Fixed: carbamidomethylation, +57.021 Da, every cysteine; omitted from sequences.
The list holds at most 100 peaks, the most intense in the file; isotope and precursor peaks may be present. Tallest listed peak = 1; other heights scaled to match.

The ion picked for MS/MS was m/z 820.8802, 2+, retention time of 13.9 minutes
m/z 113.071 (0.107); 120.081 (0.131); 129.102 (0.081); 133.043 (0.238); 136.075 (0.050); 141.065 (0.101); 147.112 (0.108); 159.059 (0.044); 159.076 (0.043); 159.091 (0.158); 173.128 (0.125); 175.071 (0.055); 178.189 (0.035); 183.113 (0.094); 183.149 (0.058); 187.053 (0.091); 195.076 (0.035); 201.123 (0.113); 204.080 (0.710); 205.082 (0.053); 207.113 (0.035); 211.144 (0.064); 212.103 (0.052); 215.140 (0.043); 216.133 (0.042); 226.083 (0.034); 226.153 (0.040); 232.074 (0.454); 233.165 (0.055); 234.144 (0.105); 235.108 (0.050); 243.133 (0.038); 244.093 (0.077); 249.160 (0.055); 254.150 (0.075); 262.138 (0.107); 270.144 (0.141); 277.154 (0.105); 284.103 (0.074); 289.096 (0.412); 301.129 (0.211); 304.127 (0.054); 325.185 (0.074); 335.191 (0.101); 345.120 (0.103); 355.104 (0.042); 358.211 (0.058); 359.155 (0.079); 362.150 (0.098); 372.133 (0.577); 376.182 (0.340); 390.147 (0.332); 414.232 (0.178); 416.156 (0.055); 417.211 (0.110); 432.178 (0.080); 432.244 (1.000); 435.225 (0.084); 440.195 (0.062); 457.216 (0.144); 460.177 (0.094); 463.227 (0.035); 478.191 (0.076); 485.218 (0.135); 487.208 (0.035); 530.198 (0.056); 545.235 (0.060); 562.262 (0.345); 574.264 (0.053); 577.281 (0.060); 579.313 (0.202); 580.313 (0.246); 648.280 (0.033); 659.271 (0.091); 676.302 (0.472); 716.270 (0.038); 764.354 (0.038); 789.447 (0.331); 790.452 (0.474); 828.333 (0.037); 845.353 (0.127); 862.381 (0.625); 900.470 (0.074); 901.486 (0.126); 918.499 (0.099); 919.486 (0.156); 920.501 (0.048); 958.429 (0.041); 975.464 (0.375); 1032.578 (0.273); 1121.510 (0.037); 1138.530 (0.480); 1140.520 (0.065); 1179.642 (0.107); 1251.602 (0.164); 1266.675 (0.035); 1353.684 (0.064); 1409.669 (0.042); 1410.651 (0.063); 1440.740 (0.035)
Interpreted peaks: 147.11: y1 +K; 262.14: y2 +D; 376.18: y3 +N; 562.26: y4 +W; 676.30: y5 +N; 862.38: y6 +W; 975.46: y7 +L; 1138.53: y8 +Y; 1251.60: y9 +I; 1409.67: y11 +GT; 232.07: b2 +CA; 289.10: b3 +G; 390.15: b4 +T; 129.10: y1-H2O; 359.16: y3-NH3; 545.24: y4-NH3; 659.27: y5-NH3; 845.35: y6-NH3; 958.43: y7-NH3; 1121.51: y8-NH3; 372.13: b4-H2O; 485.22: b5-H2O; 648.28: b6-H2O; 133.04: a1; 204.08: a2; 362.15: a4; 141.07: int. GT-H2O; 159.08: int. GT; 215.14: int. TI; 249.16: int. IY-CO; 277.15: int. IY; 301.13: int. WN; 416.16: int. WND; 435.23: int. GTIY; 487.21: int. WNW; 530.20: int. NWND; 136.08: Y immonium; 159.09: W immonium; 205.08: a2 isotope
Call: CAGTIYLWNWNDK
Conf.: 0.99
Modifications: only the fixed ones
Calculated monoisotopic mass: 1639.7453 Da
Matched intensity: 54%
Backbone bonds with an ion: 11 of 12
Observed mass: 1639.746 Da

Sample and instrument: The digestion used trypsin. Instrument used: Orbitrap Fusion Lumos.